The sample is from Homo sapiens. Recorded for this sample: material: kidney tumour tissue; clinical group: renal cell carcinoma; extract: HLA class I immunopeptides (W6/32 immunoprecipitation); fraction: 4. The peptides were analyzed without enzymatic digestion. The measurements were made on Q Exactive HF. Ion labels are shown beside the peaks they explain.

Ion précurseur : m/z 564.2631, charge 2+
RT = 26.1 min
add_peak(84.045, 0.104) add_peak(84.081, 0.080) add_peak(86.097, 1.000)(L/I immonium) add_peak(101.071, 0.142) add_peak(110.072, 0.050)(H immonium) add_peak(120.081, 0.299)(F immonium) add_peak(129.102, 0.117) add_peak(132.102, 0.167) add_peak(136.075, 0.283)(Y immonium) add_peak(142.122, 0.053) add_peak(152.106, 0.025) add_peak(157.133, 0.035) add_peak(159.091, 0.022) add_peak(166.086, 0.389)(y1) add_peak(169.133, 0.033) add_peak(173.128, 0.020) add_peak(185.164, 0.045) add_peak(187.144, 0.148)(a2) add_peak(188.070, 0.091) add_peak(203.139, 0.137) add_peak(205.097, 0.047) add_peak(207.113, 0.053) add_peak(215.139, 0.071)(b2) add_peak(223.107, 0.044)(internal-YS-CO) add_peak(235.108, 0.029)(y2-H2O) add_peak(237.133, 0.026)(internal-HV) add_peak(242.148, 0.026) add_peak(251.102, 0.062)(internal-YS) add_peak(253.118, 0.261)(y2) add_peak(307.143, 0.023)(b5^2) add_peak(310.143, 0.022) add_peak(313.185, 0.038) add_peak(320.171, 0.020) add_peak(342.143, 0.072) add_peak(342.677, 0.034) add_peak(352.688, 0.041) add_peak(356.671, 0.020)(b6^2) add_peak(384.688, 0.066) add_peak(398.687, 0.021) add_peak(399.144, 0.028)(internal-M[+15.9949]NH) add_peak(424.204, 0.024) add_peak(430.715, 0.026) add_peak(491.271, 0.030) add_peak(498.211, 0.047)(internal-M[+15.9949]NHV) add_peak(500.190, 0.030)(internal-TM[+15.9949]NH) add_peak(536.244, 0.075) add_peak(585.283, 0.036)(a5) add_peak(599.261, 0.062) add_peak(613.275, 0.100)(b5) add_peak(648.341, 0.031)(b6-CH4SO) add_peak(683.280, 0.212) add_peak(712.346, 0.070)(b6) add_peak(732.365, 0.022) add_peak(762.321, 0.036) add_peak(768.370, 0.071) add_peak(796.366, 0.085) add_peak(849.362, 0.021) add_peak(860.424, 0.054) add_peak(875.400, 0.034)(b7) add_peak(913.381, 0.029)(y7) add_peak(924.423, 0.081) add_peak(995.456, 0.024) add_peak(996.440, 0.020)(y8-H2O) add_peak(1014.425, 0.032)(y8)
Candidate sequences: {"LTM[+15.9949]NHVYSF": "99%"}
Mods: oxidation on M3
Calculated monoisotopic mass: 1126.5117 Da
Precursor mass error: -0.1 ppm
Explained intensity: 58%
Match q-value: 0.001
Observed mass: 1126.512 Da
Order not fixed by the main ion series: M3-H5